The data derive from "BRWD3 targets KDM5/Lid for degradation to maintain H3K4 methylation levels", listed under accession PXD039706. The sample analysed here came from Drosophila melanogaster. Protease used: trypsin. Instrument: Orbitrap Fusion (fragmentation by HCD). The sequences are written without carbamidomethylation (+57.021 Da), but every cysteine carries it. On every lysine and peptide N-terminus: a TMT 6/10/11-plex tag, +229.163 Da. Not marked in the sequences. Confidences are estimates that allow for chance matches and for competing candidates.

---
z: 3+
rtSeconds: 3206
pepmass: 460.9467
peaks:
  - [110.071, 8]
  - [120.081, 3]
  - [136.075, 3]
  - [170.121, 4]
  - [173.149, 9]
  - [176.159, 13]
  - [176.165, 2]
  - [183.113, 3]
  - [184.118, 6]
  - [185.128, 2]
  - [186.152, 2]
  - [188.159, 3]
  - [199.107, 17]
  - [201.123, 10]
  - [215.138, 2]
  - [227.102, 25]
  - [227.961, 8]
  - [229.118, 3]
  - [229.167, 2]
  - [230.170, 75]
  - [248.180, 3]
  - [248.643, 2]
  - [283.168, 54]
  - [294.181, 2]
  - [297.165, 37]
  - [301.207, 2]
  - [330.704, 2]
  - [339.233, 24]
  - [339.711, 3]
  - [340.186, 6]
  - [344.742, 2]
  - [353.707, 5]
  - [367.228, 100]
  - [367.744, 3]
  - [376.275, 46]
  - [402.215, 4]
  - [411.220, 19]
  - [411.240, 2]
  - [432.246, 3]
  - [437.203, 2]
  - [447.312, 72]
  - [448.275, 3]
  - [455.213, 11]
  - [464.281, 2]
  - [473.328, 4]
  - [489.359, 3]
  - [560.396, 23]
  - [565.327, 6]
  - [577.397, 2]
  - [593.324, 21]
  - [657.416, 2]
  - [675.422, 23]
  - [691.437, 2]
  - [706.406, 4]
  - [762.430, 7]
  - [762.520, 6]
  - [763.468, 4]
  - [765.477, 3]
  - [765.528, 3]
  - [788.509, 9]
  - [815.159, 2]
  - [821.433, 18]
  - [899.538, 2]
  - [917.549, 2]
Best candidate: HPELDLAK
Est. probability: 0.99
PTMs: only the fixed ones | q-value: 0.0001 | Measured neutral mass: 1379.818 Da
Interpreted peaks: {"Imm-H": 110.071, "b(1)(2+)": 184.118, "int(LA)": 185.128, "int(PE-CO)": 199.107, "int(LD-CO)": 201.123, "int(PE)": 227.102, "int(LD)": 229.118, "cleaved tag": 230.170, "b(3)(2+)": 297.165, "a(1)": 339.233, "int(PEL)": 340.186, "b(4)(2+)": 353.707, "b(1)": 367.228, "y(1)": 376.275, "b(5)-H2O(2+)": 402.215, "b(5)(2+)": 411.220, "y(2)": 447.312, "int(PELD)": 455.213, "b(2)": 464.281, "y(3)": 560.396, "a(3)": 565.327, "b(3)": 593.324, "y(4)-H2O": 657.416, "y(4)": 675.422, "b(4)": 706.406, "y(5)": 788.509, "b(5)": 821.433, "y(6)-H2O": 899.538, "y(6)": 917.549}